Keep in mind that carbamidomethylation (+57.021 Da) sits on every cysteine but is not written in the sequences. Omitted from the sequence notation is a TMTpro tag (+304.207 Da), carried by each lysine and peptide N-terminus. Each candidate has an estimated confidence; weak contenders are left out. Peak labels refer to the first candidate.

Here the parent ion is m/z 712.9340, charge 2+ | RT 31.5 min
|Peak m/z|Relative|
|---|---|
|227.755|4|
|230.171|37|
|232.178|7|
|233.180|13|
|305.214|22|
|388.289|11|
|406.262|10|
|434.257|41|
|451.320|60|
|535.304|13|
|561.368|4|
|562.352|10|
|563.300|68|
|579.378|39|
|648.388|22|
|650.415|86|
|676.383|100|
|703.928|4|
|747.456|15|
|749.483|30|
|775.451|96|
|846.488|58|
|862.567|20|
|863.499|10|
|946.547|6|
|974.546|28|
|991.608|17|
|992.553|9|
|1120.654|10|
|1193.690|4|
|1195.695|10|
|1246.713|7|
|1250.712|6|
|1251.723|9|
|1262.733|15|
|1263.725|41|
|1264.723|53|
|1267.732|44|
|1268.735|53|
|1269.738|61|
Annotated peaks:
mz,ion
451.320,y1
579.378,y2
650.415,y3
749.483,y4
862.567,y5
991.608,y6
434.257,b1
563.300,b2
676.383,b3
775.451,b4
846.488,b5
974.546,b6
561.368,y2-H2O
562.352,y2-NH3
406.262,a1
535.304,a2
648.388,a3
747.456,a4
946.547,a6
703.928,precursor-H2O^2
305.214,cleaved tag
Potential peptides:
- EELVAQK, secure
Chemical formula: C51[13C]14H111N11[15N]4O19
Theoretical neutral mass: 1423.8532 Da
Precursor error: +0.2 ppm
Intensity explained: 65%
Bond coverage: 6 of 6
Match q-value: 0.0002
Species: Homo sapiens

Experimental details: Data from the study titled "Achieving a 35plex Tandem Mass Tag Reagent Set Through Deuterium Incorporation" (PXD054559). Sample: Homo sapiens. Conditions of this sample: material: cells. The proteins underwent trypsin digestion. Fragmented by HCD.